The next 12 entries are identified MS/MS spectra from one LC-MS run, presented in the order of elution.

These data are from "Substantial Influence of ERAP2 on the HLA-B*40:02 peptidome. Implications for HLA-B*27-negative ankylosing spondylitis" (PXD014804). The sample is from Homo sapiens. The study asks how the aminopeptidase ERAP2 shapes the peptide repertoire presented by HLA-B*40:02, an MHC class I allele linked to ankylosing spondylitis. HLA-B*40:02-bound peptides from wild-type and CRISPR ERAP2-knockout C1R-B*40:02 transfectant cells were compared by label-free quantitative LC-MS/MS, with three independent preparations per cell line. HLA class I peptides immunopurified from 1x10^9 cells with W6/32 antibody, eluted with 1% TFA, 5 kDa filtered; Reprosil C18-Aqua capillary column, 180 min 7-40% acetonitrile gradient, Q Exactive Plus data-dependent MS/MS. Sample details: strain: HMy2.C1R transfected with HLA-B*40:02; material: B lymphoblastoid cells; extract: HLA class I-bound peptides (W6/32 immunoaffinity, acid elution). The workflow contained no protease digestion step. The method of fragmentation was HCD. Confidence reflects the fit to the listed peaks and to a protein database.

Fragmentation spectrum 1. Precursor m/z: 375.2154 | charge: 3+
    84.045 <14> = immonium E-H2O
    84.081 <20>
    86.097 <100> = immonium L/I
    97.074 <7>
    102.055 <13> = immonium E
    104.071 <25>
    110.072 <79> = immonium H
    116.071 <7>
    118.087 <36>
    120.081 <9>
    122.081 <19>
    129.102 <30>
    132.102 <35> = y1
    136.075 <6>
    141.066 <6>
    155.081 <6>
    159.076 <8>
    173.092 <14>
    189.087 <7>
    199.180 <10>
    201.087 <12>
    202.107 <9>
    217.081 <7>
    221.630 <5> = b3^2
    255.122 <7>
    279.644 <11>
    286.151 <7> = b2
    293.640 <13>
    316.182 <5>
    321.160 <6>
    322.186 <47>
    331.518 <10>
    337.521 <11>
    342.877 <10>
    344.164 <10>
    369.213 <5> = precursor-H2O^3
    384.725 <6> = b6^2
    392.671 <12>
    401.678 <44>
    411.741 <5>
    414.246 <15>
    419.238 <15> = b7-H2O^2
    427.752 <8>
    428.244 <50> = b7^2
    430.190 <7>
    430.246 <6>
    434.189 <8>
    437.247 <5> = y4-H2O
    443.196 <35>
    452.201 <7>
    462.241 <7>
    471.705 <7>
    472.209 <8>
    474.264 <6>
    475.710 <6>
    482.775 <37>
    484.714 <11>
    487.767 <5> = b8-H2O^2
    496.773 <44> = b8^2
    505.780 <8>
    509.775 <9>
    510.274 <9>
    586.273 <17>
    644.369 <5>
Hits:
#1 RERQVVSHL (fairly confident)
Molecular formula: C47H82N18O14

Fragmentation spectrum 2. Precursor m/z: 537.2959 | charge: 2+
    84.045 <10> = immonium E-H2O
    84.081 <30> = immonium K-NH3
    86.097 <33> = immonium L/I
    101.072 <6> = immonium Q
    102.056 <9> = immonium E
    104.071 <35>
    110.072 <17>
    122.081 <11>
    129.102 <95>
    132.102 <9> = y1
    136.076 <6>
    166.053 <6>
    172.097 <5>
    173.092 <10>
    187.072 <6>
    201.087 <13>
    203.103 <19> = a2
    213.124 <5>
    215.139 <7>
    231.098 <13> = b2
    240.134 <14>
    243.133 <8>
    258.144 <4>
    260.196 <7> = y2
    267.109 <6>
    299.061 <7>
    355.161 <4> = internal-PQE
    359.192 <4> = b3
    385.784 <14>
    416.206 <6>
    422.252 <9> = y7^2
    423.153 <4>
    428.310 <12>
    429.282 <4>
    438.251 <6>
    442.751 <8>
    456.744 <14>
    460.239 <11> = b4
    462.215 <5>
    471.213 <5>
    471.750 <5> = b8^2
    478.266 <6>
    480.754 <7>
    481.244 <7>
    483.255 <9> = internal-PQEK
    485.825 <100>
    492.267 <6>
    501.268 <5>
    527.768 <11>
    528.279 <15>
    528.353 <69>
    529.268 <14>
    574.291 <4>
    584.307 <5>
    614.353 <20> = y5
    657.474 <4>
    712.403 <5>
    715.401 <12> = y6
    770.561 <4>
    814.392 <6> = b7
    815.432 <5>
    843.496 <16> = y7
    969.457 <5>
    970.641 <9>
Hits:
#1 TEKTPQEKL (confident)
Molecular formula: C46H80N12O17

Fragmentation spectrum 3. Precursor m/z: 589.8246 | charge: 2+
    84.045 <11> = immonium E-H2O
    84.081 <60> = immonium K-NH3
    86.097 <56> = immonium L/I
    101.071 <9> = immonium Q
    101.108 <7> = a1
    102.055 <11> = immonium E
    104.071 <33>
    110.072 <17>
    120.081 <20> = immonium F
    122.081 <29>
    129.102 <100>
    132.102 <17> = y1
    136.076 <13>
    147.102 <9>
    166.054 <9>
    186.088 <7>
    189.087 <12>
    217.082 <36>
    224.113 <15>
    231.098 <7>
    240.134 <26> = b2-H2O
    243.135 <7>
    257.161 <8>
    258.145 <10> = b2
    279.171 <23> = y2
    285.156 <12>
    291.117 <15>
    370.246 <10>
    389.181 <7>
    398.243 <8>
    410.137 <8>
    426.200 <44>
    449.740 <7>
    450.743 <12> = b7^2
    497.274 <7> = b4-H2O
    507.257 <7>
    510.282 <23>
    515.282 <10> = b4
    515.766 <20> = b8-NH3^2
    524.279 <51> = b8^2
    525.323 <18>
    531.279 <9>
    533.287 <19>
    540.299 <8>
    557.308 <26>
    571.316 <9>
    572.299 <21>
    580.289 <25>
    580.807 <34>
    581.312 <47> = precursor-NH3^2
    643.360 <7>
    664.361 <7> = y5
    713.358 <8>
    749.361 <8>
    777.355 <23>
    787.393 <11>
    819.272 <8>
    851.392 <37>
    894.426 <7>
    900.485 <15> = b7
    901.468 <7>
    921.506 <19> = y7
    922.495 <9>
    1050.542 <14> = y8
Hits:
#1 KEKEKQEFL (confident)
Molecular formula: C53H87N13O17

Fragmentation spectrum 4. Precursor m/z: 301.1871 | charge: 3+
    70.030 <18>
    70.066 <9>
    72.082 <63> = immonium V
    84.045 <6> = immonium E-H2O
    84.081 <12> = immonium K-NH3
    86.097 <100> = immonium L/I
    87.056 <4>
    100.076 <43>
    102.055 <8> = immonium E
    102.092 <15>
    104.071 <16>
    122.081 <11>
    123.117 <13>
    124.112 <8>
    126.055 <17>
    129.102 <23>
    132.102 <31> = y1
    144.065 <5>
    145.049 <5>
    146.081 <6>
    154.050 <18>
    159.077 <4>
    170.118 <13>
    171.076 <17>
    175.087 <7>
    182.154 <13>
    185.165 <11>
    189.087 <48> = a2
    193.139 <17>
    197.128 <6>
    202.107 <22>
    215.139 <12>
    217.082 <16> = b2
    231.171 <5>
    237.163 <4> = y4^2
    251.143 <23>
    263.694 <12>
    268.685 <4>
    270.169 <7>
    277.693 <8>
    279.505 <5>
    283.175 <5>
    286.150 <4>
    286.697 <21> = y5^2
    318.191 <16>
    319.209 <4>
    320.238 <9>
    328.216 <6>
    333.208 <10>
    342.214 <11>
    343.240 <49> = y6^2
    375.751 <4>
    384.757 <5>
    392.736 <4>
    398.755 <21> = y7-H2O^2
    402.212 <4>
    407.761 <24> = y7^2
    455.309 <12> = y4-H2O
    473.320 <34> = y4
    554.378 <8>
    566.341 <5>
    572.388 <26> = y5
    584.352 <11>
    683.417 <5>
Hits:
#1 SEIVGKRI (confident)
Molecular formula: C39H72N12O12

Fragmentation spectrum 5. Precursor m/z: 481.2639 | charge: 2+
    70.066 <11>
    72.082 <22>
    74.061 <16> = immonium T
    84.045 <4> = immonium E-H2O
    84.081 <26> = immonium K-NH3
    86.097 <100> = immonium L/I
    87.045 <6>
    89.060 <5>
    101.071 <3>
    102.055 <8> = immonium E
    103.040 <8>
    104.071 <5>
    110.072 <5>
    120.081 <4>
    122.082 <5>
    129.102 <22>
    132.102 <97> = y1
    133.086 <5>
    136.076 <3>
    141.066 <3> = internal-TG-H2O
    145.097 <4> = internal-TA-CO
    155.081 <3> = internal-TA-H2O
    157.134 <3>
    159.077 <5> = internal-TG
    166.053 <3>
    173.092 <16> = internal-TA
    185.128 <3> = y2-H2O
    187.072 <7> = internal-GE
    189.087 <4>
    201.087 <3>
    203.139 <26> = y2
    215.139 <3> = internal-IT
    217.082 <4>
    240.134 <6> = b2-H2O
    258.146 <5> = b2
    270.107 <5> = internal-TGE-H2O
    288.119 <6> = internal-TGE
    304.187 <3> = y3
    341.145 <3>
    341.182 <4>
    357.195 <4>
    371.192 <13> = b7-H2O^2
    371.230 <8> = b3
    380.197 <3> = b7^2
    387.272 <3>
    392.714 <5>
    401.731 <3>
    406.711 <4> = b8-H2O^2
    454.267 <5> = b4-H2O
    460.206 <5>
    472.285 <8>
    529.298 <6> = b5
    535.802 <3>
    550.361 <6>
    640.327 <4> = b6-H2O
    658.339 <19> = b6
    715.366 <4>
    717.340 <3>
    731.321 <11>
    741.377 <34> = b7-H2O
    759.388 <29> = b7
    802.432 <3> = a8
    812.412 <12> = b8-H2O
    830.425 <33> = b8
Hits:
#1 KEITGETAL (confident)
Molecular formula: C41H72N10O16

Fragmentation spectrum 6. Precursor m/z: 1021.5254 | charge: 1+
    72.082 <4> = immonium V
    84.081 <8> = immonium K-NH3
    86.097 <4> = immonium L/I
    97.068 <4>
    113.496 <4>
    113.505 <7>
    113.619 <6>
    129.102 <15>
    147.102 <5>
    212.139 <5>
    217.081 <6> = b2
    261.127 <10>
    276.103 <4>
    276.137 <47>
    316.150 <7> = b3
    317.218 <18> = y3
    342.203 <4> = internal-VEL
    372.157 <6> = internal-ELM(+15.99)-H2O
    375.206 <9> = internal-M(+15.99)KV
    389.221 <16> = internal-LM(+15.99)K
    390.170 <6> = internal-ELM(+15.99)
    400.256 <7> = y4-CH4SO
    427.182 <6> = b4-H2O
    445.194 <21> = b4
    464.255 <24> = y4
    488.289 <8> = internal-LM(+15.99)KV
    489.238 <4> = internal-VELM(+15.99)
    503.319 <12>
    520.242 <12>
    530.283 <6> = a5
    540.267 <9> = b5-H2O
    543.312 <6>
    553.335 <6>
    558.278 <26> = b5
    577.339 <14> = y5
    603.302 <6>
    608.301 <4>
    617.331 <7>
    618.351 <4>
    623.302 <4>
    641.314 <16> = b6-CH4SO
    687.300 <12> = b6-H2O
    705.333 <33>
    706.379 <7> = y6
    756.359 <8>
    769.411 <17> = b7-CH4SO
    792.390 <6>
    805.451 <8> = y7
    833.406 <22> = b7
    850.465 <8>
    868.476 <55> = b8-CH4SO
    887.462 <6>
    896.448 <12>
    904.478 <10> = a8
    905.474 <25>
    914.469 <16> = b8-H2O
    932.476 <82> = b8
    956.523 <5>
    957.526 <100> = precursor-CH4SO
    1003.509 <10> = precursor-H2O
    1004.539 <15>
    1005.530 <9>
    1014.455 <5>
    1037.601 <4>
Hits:
#1 SEVELM(+15.99)KVA (confident)
Molecular formula: C43H76N10O16S

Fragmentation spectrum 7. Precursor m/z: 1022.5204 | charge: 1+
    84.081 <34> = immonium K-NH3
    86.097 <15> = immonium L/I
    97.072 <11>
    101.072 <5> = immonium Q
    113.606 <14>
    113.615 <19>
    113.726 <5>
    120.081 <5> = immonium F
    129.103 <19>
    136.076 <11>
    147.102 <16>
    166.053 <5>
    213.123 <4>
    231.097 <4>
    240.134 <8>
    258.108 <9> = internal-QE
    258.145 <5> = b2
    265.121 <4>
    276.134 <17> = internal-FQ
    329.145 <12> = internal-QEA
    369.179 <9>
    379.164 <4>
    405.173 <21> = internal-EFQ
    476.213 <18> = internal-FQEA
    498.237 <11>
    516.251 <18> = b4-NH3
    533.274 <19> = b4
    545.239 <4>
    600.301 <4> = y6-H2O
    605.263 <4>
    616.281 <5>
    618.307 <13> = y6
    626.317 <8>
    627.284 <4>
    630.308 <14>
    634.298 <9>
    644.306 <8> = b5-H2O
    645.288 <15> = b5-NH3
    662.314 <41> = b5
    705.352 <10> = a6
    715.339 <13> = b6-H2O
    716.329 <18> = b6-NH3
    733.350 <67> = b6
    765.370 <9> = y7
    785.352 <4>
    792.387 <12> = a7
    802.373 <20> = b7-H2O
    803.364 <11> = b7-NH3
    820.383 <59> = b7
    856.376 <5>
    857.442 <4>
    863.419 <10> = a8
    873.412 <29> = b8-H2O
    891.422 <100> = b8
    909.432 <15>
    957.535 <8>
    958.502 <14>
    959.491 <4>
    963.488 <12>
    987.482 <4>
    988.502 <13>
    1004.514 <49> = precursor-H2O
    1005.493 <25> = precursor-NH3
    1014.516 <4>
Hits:
#1 KEFQEASAL (confident)
Molecular formula: C45H71N11O16

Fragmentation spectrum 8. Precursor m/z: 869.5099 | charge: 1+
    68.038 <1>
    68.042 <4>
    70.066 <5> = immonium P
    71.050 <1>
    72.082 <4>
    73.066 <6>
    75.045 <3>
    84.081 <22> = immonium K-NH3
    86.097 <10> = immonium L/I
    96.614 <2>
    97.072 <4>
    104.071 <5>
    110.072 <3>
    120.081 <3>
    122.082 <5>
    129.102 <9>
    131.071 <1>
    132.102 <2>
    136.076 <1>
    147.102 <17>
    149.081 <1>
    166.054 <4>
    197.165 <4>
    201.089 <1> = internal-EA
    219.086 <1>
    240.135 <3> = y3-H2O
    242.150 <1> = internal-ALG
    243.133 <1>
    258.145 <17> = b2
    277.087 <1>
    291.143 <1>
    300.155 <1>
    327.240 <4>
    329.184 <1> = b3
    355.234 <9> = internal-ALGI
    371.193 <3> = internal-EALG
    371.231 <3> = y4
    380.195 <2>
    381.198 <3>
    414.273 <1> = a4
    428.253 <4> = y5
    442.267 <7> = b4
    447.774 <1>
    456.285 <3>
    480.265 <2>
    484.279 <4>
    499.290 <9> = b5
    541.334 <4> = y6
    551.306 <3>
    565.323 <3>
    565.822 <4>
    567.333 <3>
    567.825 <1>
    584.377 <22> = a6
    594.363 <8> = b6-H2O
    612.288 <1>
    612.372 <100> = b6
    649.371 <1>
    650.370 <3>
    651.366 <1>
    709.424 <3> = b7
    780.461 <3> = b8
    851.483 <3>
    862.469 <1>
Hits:
#1 KEALGIPAA (confident)
Molecular formula: C39H68N10O12

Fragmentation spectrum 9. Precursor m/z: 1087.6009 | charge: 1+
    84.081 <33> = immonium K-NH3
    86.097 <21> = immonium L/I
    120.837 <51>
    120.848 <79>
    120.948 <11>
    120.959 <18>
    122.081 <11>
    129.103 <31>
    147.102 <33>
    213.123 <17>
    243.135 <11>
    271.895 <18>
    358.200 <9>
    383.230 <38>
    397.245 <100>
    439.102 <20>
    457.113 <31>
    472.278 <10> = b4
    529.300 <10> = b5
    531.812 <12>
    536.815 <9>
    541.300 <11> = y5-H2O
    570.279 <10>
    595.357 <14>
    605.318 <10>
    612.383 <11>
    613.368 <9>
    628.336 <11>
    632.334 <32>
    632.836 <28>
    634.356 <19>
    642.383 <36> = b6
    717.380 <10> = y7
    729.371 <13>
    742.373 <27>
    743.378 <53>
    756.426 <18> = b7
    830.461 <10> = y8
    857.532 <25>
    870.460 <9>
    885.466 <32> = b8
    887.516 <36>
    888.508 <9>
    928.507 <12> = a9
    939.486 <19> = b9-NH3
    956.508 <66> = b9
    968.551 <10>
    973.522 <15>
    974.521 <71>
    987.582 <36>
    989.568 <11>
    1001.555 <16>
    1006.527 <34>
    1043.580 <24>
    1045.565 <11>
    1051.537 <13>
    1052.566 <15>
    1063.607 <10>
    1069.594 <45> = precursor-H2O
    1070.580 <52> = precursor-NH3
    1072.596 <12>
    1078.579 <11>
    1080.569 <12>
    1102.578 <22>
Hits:
#1 KELTGLNEAL (confident)
Molecular formula: C47H82N12O17

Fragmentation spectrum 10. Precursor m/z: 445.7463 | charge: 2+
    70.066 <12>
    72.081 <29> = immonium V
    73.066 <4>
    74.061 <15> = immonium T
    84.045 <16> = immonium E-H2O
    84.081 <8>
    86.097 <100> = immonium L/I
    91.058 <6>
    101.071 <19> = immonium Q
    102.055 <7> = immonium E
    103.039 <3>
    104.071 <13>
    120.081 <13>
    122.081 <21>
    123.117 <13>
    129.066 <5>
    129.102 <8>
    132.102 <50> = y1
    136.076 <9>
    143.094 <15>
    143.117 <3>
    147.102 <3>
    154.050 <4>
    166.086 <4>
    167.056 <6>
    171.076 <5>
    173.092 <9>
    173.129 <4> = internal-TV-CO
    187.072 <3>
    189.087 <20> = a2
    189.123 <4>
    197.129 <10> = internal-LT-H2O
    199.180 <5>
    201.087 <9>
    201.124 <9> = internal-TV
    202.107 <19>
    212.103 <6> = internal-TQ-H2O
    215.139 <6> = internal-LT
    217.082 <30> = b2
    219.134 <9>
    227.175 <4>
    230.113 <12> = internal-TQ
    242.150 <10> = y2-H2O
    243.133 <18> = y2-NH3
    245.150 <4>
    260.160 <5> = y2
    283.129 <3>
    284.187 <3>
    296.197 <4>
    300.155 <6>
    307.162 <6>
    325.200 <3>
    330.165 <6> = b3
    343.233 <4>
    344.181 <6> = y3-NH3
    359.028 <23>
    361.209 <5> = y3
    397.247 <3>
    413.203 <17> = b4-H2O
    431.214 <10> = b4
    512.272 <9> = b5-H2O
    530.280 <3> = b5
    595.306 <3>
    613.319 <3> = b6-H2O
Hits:
#1 SELTVTQL (confident)
Molecular formula: C38H67N9O15

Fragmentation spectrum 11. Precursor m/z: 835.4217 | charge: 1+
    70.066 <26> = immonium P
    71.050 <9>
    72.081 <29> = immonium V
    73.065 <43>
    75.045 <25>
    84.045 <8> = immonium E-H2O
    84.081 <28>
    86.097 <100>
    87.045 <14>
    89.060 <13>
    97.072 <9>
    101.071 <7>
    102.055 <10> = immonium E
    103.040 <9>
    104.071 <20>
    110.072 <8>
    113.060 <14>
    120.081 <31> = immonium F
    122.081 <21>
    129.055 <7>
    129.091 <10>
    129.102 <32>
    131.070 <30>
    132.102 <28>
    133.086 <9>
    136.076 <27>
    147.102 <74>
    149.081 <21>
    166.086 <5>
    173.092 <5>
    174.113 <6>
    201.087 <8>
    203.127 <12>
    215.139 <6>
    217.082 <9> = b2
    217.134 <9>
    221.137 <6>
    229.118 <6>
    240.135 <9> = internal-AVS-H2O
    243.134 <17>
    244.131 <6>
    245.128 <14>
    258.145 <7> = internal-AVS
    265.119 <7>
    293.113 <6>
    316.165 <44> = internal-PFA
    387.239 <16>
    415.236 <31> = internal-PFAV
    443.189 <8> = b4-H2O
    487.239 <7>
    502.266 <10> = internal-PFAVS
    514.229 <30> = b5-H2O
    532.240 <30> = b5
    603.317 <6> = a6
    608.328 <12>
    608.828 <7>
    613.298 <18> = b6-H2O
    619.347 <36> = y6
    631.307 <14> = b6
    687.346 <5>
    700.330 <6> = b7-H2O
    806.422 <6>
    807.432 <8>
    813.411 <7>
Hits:
#1 SEPFAVSV (fairly confident)
Molecular formula: C38H58N8O13

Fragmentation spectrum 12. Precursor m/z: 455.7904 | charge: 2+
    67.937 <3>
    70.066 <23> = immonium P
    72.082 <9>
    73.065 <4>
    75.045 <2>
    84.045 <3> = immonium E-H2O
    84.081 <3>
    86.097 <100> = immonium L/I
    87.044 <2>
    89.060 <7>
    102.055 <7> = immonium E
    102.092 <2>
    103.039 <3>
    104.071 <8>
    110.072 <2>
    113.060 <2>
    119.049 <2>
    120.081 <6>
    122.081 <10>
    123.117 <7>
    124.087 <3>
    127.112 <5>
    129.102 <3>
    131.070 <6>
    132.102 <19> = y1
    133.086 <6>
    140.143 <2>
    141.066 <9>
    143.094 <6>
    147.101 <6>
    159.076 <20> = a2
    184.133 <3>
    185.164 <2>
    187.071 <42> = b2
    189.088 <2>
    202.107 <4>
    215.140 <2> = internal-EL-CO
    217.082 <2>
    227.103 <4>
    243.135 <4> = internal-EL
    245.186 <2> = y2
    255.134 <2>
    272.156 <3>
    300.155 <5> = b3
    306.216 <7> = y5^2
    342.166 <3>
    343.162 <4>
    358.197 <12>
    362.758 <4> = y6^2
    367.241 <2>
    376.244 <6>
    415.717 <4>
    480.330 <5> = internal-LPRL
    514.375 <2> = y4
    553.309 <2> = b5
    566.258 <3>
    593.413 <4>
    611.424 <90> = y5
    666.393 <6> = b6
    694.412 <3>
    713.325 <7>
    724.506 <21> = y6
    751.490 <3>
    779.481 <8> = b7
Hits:
#1 GELPRLLL (confident)
Molecular formula: C42H75N11O11